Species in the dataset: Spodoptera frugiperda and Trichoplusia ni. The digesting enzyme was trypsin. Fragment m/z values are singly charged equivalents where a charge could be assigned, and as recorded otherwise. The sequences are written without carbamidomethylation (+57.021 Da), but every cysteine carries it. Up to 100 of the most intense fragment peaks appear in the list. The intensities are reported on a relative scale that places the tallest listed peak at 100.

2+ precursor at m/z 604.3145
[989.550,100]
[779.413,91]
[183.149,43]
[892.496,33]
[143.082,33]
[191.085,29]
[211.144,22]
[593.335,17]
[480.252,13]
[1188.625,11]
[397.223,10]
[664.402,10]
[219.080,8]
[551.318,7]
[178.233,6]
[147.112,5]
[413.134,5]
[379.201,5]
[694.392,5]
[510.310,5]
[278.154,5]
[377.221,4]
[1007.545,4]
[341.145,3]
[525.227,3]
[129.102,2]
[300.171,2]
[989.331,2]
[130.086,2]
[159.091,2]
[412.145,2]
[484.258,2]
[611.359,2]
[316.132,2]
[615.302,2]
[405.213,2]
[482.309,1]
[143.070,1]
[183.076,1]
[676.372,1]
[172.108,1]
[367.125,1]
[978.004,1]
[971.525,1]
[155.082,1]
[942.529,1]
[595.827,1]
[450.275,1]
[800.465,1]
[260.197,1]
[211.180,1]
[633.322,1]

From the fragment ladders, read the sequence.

Precursor record: m/z 604.3145 | charge 2+ | neutral mass 1206.614 Da.

Stepping through the y ions from the C-terminus, beginning from water plus a proton (19.018):
y1 147.112: +128.094 = K
y2 278.154: +131.042 = M
y3 379.201: +101.047 = T
y4 480.252: +101.051 = T
y5 593.335: +113.083 = L/I
y6 779.413: +186.078 = W
y7 892.496: +113.083 = L/I
y8 989.550: +97.054 = P
How far from the last y ion to MH+? 218.07 = a gap that could be A + M(+15.99), or M + S

Here is the b series, read from the N-terminus and starting from a proton (1.007):
b2 219.080: +218.073 = a gap that could be A + M(+15.99), or M + S
b3 316.132: +97.052 = P
b5 615.302: +299.170 = a gap that could be L/I + W

The steps fix {218.073}PLWLTTMK, where a mass stands for residues that they leave open. L = Leu or Ile.

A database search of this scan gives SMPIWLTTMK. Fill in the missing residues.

SM accounts for the 218.073 gap (calc. 218.073).
Calculated mass 1206.614 Da; observed 1206.614 Da.

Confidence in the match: almost certain
Peak labels:
ion	m/z
y1-H2O	129.102
y1-NH3	130.086
y1	147.112
imm W	159.091
int. PI-CO	183.149
a2	191.085
int. PI	211.144
b2	219.080
y2	278.154
int. IW	300.171
b3	316.132
y3	379.201
int. PIW	397.223
y4	480.252
int. PIWL	510.310
y5	593.335
int. PIWLT	611.359
b5	615.302
y6	779.413
y7	892.496
y8-H2O	971.525
y8	989.550